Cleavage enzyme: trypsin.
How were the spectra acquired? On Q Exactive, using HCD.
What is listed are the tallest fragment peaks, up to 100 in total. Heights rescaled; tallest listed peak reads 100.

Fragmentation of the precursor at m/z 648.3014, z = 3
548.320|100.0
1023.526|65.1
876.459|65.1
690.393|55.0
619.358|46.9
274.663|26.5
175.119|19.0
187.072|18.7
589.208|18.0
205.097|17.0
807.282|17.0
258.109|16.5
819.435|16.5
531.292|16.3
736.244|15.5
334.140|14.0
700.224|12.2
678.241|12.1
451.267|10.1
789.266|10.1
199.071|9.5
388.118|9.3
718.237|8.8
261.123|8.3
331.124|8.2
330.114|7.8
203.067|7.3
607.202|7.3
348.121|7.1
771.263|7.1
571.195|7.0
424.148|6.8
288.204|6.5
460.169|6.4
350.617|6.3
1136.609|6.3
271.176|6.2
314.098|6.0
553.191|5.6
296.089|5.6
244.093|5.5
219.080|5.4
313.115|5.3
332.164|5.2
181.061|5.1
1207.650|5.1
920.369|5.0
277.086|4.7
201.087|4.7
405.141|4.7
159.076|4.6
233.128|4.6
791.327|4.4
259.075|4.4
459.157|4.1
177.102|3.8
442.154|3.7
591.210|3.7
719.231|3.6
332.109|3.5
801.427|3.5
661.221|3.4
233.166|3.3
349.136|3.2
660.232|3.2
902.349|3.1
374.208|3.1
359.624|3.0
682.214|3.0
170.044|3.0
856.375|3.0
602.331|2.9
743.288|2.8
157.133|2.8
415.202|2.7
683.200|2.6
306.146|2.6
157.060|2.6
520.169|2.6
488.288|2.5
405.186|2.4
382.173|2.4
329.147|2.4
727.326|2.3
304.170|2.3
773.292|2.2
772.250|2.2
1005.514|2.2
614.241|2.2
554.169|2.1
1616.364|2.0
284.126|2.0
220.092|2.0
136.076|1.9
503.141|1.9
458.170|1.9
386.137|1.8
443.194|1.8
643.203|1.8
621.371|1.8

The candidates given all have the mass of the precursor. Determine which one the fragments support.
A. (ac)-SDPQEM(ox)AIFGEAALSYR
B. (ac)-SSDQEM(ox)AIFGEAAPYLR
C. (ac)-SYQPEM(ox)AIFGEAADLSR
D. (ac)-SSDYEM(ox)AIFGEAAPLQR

B
The counts of b and y ions that match are 1 for A, 18 for B, 1 for C and 3 for D.

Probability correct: 99%
Interpreted peaks:
| m/z | ion |
|---|---|
| 136.076 | immonium Y |
| 159.076 | GE-CO internal |
| 175.119 | y1+ |
| 177.102 | FG-CO internal |
| 187.072 | GE internal |
| 199.071 | b2-H2O+ |
| 201.087 | EA internal |
| 203.067 | SD internal |
| 205.097 | FG internal |
| 219.080 | M(ox)A internal |
| 233.128 | PY-CO internal |
| 244.093 | DQ internal |
| 258.109 | QE internal |
| 259.075 | EM(ox)-H2O internal |
| 261.123 | PY internal |
| 271.176 | y2-NH3+ |
| 274.663 | y4++ |
| 277.086 | EM(ox) internal |
| 288.204 | y2+ |
| 313.115 | SDQ-H2O internal |
| 314.098 | b3-H2O+ |
| 329.147 | GEAA internal |
| 330.114 | EM(ox)A-H2O internal |
| 331.124 | SDQ internal |
| 332.109 | b3+ |
| 332.164 | M(ox)AI internal |
| 334.140 | FGE internal |
| 348.121 | EM(ox)A internal |
| 374.208 | PYL internal |
| 442.154 | b4-H2O+ |
| 451.267 | y3+ |
| 460.169 | b4+ |
| 520.169 | DQEM(ox) internal |
| 531.292 | y4-NH3+ |
| 548.320 | y4+ |
| 571.195 | b5-H2O+ |
| 589.208 | b5+ |
| 602.331 | y5-NH3+ |
| 619.358 | y5+ |
| 690.393 | y6+ |
| 718.237 | b6-H2O+ |
| 736.244 | b6+ |
| 743.288 | b7-CH4SO+ |
| 789.266 | b7-H2O+ |
| 801.427 | y7-H2O+ |
| 807.282 | b7+ |
| 819.435 | y7+ |
| 856.375 | b8-CH4SO+ |
| 876.459 | y8+ |
| 902.349 | b8-H2O+ |
| 920.369 | b8+ |
| 1005.514 | y9-H2O+ |
| 1023.526 | y9+ |
| 1136.609 | y10+ |
| 1207.650 | y11+ |